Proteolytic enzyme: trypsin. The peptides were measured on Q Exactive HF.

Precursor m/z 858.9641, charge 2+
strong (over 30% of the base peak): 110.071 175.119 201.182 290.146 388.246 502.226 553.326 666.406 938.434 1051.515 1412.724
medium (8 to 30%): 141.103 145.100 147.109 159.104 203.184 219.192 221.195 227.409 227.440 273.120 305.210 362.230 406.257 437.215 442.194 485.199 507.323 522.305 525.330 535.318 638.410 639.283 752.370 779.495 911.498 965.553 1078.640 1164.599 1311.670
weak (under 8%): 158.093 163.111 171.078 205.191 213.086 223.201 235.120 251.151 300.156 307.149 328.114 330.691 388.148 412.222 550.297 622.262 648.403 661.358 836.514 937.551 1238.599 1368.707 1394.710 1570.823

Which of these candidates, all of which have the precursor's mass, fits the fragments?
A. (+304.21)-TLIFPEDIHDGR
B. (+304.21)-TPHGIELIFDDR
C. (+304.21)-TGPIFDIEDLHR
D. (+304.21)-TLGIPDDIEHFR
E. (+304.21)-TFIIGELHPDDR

E, (+304.21)-TFIIGELHPDDR. Compare the matched b and y ions: 5 for A, 4 for B, 3 for C, 3 for D and 16 for E.

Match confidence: 99%
Annotated peaks:
290.146: y2
175.119: y1
110.071: imm. H
553.326: b2
502.226: y4
666.406: b3
1051.515: y9
938.434: y8
1311.670: y11
406.257: b1
965.553: b6
752.370: y6
1164.599: y10
535.318: b2-18
485.199: y4-17
639.283: y5
638.410: a3
525.330: a2
779.495: b4
437.215: GELH internal
273.120: y2-17
305.210: tag ion
1078.640: b7
235.120: HP internal
300.156: IGE internal
158.093: y1-17
836.514: b5
328.114: PDD internal
388.148: y3-17
648.403: b3-18
213.086: PD internal
622.262: y5-17
251.151: LH internal